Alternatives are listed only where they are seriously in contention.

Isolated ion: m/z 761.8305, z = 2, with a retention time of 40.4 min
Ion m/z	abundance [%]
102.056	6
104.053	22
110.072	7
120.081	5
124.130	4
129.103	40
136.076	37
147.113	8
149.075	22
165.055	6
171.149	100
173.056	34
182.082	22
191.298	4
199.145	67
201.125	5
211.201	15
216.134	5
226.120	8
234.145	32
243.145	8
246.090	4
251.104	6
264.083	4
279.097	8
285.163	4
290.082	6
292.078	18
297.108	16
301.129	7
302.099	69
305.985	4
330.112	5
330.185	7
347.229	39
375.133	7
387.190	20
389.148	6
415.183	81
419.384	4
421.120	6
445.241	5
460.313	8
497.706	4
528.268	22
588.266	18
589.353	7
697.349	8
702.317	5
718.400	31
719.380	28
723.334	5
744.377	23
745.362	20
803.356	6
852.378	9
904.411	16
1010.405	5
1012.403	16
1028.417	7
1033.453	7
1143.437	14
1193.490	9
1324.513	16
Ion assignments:
y1 182.082
y2 297.108
y4 588.266
y5 702.317
y6 803.356
y7 904.411
y8 1033.453
y9 1193.490
y10 1324.513
b2 199.145
b3 330.185
y2-H2O 279.097
a2 171.149
MC[Carbamidomethyl]E internal 421.120
TTNK internal 445.241
imm(E) 102.056
imm(M) 104.053
imm(Y) 136.076
Rank 1: VVMC[Carbamidomethyl]ETTNKYDY
Probability correct: 99%
Molecular formula: C65H99N15O23S2
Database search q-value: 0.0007
Protein: DUF3867 domain-containing protein (CD630_14000, Q18BR7)
Position in protein: 186-197
Organism: Clostridioides difficile
Neutral mass: 1521.646 Da
Order not fixed by the main ion series: K9-Y10

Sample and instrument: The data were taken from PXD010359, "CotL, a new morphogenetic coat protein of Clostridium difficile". The sample under study is from Clostridioides difficile 630. Sample details: strain: 630; material: spores; extract: total spore proteins, urea 8 M. Proteins were digested with trypsin. Instrument used: Q Exactive HF. Fragmentation used: HCD.